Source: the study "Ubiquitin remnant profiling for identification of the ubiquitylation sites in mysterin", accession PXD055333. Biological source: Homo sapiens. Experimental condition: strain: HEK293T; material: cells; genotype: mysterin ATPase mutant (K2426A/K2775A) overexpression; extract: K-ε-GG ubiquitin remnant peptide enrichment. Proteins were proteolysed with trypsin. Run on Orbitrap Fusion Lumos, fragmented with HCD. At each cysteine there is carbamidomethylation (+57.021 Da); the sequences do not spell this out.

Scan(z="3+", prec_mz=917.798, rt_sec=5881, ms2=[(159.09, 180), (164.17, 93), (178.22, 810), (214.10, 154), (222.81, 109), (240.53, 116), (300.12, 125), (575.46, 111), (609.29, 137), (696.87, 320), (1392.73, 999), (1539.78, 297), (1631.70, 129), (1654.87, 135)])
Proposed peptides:
#1 WNSLEAPDSVLFPWDLK[GG]STYIR 0.60
#2 something unlisted 0.40
Precursor neutral mass: 2750.372 Da
Fragment matches: 1392.73 y10 | 696.87 y10^2+ | 1539.78 y11 | 159.09 imm(W) | 300.12 int PDS